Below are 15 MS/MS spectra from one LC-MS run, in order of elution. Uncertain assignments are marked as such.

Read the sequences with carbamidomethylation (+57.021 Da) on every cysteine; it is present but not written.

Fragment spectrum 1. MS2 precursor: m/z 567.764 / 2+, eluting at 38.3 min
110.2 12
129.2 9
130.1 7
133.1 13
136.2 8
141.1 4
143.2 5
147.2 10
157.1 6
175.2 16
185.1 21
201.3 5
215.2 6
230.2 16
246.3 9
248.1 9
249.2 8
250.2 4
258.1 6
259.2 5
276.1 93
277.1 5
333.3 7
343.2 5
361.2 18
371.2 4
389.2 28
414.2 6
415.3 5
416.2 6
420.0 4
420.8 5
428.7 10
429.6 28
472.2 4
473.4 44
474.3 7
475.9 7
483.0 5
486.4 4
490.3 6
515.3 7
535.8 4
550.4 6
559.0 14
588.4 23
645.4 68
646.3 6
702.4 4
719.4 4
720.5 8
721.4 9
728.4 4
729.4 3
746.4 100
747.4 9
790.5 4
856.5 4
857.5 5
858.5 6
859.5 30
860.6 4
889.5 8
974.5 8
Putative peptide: CDITGN[+0.9840]GGALR (prob. 98%)
Fragment ions: 175.2 -> y1; 416.2 -> y4; 473.4 -> y5; 588.4 -> y6; 645.4 -> y7; 746.4 -> y8; 859.5 -> y9; 974.5 -> y10; 276.1 -> b2; 389.2 -> b3; 490.3 -> b4; 719.4 -> b7; 157.1 -> y1-H2O; 728.4 -> y8-H2O; 258.1 -> b2-H2O; 371.2 -> b3-H2O; 472.2 -> b4-H2O; 133.1 -> a1; 248.1 -> a2; 361.2 -> a3; 559.0 -> prec-H2O²⁺; 474.3 -> y5 iso1; 646.3 -> y7 iso1; 747.4 -> y8 iso1; 860.6 -> y9 iso1

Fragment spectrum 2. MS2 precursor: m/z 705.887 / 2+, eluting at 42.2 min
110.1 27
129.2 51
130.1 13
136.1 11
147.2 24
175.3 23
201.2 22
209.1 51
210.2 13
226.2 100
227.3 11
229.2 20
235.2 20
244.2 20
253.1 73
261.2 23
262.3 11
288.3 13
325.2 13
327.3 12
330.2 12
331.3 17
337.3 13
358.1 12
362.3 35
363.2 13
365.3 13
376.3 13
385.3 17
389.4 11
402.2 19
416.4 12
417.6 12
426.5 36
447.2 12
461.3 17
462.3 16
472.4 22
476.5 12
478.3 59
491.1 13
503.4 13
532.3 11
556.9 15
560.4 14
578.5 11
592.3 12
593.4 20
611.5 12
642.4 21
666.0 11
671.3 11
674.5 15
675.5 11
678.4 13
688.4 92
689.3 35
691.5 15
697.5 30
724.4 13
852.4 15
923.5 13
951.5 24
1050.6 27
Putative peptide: [+26.0157]-SRDPQLQVVTNK (prob. 70%)
Fragment ions: 147.2 -> y1; 261.2 -> y2; 362.3 -> y3; 461.3 -> y4; 560.4 -> y5; 688.4 -> y6; 385.3 -> b3; 426.5 -> b7²⁺; 129.2 -> y1-H2O; 244.2 -> y2-NH3; 253.1 -> b2-NH3; 592.3 -> b5-H2O; 593.4 -> b5-NH3; 689.3 -> y6 iso1

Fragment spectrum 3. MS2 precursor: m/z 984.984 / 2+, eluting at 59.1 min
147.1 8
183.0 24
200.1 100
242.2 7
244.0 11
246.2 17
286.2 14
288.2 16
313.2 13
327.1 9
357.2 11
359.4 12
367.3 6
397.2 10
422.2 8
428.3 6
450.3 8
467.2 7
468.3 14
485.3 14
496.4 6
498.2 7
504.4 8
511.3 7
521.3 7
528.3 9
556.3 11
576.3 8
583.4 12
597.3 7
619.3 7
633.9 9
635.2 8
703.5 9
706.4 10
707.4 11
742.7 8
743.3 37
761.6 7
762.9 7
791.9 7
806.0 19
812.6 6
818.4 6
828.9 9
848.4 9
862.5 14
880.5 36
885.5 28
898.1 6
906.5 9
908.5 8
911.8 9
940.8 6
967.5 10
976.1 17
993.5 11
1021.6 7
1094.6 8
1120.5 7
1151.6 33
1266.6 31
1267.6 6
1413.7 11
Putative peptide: AQLGDAFN[+0.9840]GTIHCSHIVK (prob. 99%)
Fragment ions: 147.1 -> y1; 246.2 -> y2; 359.4 -> y3; 496.4 -> y4; 583.4 -> y5; 743.3 -> y6; 880.5 -> y7; 993.5 -> y8; 1094.6 -> y9; 1151.6 -> y10; 576.3 -> y10²⁺; 1266.6 -> y11; 633.9 -> y11²⁺; 1413.7 -> y12; 707.4 -> y12²⁺; 828.9 -> y15²⁺; 885.5 -> y16²⁺; 200.1 -> b2; 313.2 -> b3; 485.3 -> b5; 556.3 -> b6; 703.5 -> b7; 818.4 -> b8; 806.0 -> b15²⁺; 183.0 -> b2-NH3; 467.2 -> b5-H2O; 468.3 -> b5-NH3; 528.3 -> a6; 862.5 -> y7-H2O or b16²⁺; 976.1 -> prec-H2O²⁺; 1267.6 -> y11 iso1

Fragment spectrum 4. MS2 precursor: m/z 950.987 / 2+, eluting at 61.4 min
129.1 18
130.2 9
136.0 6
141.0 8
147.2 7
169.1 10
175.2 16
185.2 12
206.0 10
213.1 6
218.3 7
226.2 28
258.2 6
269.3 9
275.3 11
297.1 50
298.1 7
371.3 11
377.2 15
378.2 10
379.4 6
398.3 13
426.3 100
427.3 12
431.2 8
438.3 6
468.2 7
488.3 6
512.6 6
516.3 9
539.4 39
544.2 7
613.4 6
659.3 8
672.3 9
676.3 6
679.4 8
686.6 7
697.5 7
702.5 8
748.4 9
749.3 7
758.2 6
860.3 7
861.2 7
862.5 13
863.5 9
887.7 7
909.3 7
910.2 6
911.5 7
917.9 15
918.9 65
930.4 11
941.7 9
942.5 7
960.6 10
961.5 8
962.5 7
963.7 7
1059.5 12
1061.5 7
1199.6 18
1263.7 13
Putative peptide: [+26.0157]-AAGAELVGM[+15.9949]EDLADQIKK (prob. 90%)
Fragment ions: 147.2 -> y1; 275.3 -> y2; 516.3 -> y4; 702.5 -> y6; 930.4 -> y8; 1059.5 -> y9; 1263.7 -> y11; 169.1 -> b2; 226.2 -> b3; 297.1 -> b4; 426.3 -> b5; 539.4 -> b6; 1199.6 -> b12; 129.1 -> y1-H2O; 258.2 -> y2-NH3; 371.3 -> y3-NH3; 613.4 -> y5-H2O; 141.0 -> a2; 269.3 -> a4; 398.3 -> a5; 427.3 -> b5 iso1

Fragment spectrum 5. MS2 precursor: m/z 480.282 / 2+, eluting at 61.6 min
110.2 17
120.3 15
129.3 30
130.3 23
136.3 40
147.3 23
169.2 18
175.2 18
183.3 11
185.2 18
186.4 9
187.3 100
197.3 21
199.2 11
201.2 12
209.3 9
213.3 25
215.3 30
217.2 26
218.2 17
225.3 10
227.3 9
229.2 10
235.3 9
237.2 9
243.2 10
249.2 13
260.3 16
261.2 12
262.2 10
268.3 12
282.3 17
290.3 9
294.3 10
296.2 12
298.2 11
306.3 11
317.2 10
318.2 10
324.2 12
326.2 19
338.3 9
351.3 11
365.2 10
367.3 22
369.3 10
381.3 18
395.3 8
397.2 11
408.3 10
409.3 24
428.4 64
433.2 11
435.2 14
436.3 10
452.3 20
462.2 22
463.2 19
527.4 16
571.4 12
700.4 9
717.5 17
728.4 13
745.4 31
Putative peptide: TLW[+31.9898]VPALK (prob. 90%)
Fragment ions: 147.3 -> y1; 260.3 -> y2; 428.4 -> y4; 527.4 -> y5; 745.4 -> y6; 215.3 -> b2; 433.2 -> b3; 700.4 -> b6; 129.3 -> y1-H2O; 197.3 -> b2-H2O; 187.3 -> a2

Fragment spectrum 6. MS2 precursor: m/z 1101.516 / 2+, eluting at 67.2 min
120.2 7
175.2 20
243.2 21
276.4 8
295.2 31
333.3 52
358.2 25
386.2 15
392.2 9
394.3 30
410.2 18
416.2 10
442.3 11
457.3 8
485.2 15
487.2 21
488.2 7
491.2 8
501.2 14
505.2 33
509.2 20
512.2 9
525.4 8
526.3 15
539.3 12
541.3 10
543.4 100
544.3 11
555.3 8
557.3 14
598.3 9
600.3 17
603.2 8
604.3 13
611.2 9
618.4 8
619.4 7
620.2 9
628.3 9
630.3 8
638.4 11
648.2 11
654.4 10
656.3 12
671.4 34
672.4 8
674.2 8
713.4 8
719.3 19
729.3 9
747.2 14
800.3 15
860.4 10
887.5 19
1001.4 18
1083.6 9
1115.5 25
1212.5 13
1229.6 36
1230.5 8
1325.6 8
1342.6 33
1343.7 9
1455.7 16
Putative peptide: FDGN[-17.0265]ACVILNNNSEQPIGTR (prob. 65%)
Fragment ions: 175.2 -> y1; 333.3 -> y3; 543.4 -> y5; 671.4 -> y6; 800.3 -> y7; 887.5 -> y8; 1001.4 -> y9; 1115.5 -> y10; 1229.6 -> y11; 1342.6 -> y12; 1455.7 -> y13; 648.2 -> b6; 747.2 -> b7; 860.4 -> b8; 525.4 -> y5-H2O; 526.3 -> y5-NH3; 654.4 -> y6-NH3; 1212.5 -> y11-NH3; 1325.6 -> y12-NH3; 630.3 -> b6-H2O; 729.3 -> b7-H2O; 620.2 -> a6; 719.3 -> a7; 544.3 -> y5 iso1; 672.4 -> y6 iso1; 1230.5 -> y11 iso1; 1343.7 -> y12 iso1

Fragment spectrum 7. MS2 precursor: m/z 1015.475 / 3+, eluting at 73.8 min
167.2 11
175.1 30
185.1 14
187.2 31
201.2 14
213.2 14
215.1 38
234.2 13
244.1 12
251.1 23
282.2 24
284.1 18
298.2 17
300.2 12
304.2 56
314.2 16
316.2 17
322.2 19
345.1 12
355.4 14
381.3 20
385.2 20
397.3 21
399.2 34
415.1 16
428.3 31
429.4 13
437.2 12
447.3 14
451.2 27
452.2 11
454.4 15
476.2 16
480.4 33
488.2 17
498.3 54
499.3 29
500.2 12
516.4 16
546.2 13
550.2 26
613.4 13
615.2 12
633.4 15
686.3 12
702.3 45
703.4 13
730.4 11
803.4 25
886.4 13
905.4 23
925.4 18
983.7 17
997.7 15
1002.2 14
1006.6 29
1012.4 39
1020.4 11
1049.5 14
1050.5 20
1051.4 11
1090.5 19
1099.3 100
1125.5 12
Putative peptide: TLTTVMTVPPSTDYEDDKFVTPEGDER via the M+1 peak (prob. 99%)
Fragment ions: 175.1 -> y1; 304.2 -> y2; 476.2 -> y4; 702.3 -> y6; 803.4 -> y7; 1049.5 -> y9; 1002.2 -> y17²⁺; 1050.5 -> y18²⁺; 1099.3 -> y19²⁺; 215.1 -> b2; 316.2 -> b3; 516.4 -> b5; 298.2 -> b3-H2O; 399.2 -> b4-H2O; 498.3 -> b5-H2O; 730.4 -> b7-H2O; 187.2 -> a2; 703.4 -> y6 iso1

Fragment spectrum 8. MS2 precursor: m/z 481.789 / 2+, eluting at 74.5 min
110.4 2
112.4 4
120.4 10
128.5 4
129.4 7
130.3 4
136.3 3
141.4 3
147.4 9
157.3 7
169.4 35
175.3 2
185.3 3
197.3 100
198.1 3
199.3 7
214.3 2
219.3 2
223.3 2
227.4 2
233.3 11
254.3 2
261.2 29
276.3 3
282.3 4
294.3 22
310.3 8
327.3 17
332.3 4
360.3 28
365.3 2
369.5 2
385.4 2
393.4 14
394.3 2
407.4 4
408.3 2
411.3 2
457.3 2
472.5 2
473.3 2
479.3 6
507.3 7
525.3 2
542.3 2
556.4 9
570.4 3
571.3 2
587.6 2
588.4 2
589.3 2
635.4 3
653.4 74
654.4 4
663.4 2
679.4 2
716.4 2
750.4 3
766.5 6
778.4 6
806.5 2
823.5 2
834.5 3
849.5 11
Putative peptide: [+26.0157]-LGIPYVFK (prob. 90%)
Fragment ions: 147.4 -> y1; 294.3 -> y2; 393.4 -> y3; 556.4 -> y4; 653.4 -> y5; 327.3 -> y5²⁺; 766.5 -> y6; 197.3 -> b2; 310.3 -> b3; 407.4 -> b4; 570.4 -> b5; 276.3 -> y2-H2O; 169.4 -> a2; 282.3 -> a3; 394.3 -> y3 iso1; 654.4 -> y5 iso1

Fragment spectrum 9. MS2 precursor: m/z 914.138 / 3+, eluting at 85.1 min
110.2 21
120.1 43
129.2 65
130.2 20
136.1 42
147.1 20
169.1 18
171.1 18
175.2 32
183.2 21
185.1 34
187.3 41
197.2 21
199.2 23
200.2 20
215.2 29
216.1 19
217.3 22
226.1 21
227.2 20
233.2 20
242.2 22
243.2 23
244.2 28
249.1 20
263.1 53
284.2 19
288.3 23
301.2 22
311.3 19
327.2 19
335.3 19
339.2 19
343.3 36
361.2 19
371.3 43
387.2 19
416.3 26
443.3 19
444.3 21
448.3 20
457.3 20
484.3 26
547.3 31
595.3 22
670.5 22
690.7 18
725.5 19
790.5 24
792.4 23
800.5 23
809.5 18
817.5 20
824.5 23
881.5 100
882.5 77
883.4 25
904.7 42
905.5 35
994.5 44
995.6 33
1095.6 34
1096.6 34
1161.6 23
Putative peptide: MTKPIVFSGAQPSGELTIGNYMGALR via the M+2 peak (prob. 80%); or MTKPIVFSGAQ[+0.9840]PSGELTIGNYMGALR via the M+1 peak (prob. 15%)
Deamidation and a 13C precursor both add about 1 Da.
Fragment ions for the leading candidate: 175.2 -> y1; 288.3 -> y2; 416.3 -> y4; 547.3 -> y5; 824.5 -> y7; 881.5 -> y8; 994.5 -> y9; 1095.6 -> y10; 233.2 -> b2; 361.2 -> b3; 670.5 -> b6; 817.5 -> b7; 904.7 -> b8; 1096.6 -> b21²⁺; 215.2 -> b2-H2O; 343.3 -> b3-H2O; 800.5 -> b7-NH3; 120.1 -> Imm-F; 136.1 -> Imm-Y; 995.6 -> y9 iso1

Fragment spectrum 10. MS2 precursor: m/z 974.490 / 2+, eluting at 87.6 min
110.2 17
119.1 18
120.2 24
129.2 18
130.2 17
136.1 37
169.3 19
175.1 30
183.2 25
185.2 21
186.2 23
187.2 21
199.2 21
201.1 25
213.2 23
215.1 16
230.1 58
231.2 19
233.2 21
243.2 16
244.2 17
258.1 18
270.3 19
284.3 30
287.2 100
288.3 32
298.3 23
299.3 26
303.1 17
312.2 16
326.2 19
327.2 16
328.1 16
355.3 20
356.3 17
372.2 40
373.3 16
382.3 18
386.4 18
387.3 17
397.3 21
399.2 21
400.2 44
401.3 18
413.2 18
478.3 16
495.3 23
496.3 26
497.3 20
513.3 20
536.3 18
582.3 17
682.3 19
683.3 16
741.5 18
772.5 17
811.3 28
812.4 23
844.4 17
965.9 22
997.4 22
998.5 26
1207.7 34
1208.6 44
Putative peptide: TQGLLLDPIWEQ[+0.9840]ENYK (prob. 80%); or TQGLLLDPIWEQEN[+0.9840]YK (prob. 15%)
Same sequence; the site is what is uncertain.
Fragment ions for the leading candidate: 682.3 -> y5; 811.3 -> y6; 997.4 -> y7; 1207.7 -> y9; 230.1 -> b2; 287.2 -> b3; 400.2 -> b4; 513.3 -> b5; 741.5 -> b7; 536.3 -> y4-NH3; 382.3 -> b4-H2O; 495.3 -> b5-H2O; 496.3 -> b5-NH3; 372.2 -> a4; 136.1 -> Imm-Y

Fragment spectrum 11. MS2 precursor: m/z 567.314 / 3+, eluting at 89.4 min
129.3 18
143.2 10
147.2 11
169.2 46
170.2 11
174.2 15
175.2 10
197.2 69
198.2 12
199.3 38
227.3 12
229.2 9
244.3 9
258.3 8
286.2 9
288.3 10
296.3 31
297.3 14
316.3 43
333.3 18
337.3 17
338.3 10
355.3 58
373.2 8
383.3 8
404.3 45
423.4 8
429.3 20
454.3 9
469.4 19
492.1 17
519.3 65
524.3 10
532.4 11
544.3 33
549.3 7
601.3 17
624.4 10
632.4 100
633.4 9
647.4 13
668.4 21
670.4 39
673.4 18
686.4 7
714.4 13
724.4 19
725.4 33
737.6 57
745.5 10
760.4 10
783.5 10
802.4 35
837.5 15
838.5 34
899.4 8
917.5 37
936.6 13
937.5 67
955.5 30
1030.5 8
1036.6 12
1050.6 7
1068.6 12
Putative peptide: KLLPW[+31.9898]IDGLLDAGEK (prob. 90%)
Fragment ions: 147.2 -> y1; 333.3 -> y3; 404.3 -> y4; 519.3 -> y5; 632.4 -> y6; 745.5 -> y7; 373.2 -> y7²⁺; 802.4 -> y8; 917.5 -> y9; 1030.5 -> y10; 673.4 -> y12²⁺; 355.3 -> b3; 670.4 -> b5; 783.5 -> b6; 955.5 -> b8; 1068.6 -> b9; 258.3 -> y2-H2O; 899.4 -> y9-H2O; 337.3 -> b3-H2O; 383.3 -> b6-H2O²⁺; 937.5 -> b8-H2O; 469.4 -> b8-H2O²⁺; 1050.6 -> b9-H2O; 633.4 -> y6 iso1

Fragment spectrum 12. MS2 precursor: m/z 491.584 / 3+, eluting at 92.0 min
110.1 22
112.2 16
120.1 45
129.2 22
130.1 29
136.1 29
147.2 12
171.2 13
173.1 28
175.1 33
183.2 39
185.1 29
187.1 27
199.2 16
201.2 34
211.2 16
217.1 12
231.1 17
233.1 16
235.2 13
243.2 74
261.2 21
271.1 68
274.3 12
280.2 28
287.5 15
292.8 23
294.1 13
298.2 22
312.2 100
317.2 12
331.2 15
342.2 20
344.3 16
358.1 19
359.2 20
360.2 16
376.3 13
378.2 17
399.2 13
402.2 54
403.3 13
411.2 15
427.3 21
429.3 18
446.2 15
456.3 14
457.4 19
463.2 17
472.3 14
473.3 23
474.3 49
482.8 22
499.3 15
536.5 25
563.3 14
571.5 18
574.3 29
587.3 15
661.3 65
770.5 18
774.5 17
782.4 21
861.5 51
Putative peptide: [+26.0157]-LMMPISLSFDHR (prob. 90%)
Fragment ions: 175.1 -> y1; 312.2 -> y2; 427.3 -> y3; 574.3 -> y4; 661.3 -> y5; 331.2 -> y5²⁺; 774.5 -> y6; 861.5 -> y7; 536.5 -> y9²⁺; 271.1 -> b2; 402.2 -> b3; 499.3 -> b4; 294.1 -> y2-H2O; 243.2 -> a2; 110.1 -> Imm-H; 120.1 -> Imm-F; 403.3 -> b3 iso1

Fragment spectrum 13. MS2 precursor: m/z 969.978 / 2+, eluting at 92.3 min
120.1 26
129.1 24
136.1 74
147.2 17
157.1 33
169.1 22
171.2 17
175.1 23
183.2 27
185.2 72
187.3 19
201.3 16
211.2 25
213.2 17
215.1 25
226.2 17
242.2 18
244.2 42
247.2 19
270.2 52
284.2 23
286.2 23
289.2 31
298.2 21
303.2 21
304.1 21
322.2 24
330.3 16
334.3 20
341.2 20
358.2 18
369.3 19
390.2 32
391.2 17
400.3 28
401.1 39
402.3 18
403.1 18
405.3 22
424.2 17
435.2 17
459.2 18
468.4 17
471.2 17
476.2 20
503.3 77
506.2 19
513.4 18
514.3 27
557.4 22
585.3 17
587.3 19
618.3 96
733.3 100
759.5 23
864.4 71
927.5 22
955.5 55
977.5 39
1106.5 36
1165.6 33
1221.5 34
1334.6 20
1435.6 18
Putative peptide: LAVGYTLDELMN[+0.9840]DITGGR (prob. 99%)
Fragment ions: 175.1 -> y1; 289.2 -> y3; 390.2 -> y4; 503.3 -> y5; 618.3 -> y6; 733.3 -> y7; 864.4 -> y8; 977.5 -> y9; 1106.5 -> y10; 1221.5 -> y11; 1334.6 -> y12; 1435.6 -> y13; 185.2 -> b2; 284.2 -> b3; 341.2 -> b4; 215.1 -> y2-NH3; 587.3 -> b6-H2O; 476.2 -> a5; 157.1 -> a2 or y1-H2O; 136.1 -> Imm-Y

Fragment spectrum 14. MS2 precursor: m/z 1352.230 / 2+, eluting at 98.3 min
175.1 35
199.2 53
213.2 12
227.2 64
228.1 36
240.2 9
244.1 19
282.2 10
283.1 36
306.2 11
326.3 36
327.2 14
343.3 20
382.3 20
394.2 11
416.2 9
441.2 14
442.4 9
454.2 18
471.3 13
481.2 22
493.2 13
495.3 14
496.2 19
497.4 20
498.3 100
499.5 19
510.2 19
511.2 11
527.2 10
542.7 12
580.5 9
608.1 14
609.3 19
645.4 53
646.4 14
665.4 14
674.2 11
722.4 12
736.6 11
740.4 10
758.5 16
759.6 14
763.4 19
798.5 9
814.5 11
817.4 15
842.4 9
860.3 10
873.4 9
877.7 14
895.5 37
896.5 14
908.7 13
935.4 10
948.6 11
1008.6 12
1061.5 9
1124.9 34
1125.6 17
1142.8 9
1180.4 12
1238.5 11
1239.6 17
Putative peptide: LIVQPNAVNGELSEDDIHLFPLLR via the M+1 peak (prob. 95%)
Fragment ions: 175.1 -> y1; 498.3 -> y4; 645.4 -> y5; 758.5 -> y6; 895.5 -> y7; 1008.6 -> y8; 1124.9 -> y20²⁺; 227.2 -> b2; 326.3 -> b3; 454.2 -> b4; 665.4 -> b6; 736.6 -> b7; 817.4 -> b8-H2O; 199.2 -> a2; 499.5 -> y4 iso1; 646.4 -> y5 iso1; 896.5 -> y7 iso1

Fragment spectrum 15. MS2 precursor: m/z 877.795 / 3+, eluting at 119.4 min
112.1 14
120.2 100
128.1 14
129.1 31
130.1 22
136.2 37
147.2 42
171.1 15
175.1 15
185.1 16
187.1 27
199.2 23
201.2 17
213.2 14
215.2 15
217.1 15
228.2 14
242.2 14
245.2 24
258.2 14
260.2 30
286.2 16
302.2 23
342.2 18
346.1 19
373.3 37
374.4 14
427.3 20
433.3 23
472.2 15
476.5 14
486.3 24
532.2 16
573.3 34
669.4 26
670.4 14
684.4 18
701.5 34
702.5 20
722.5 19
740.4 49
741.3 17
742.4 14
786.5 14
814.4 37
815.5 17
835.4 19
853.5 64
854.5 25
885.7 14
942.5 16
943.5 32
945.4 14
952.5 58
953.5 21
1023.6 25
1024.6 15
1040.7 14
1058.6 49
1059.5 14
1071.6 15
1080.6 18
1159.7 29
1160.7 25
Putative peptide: no confident match

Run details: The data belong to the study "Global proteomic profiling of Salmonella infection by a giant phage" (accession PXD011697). Taxon: Salmonella phage SPN3US. Sample details: material: cells; medium: M9CA medium with glucose. Peptides were produced with trypsin as the protease. The instrument used was Orbitrap Fusion Lumos. The fragment scans are low resolution (about ±0.5 m/z).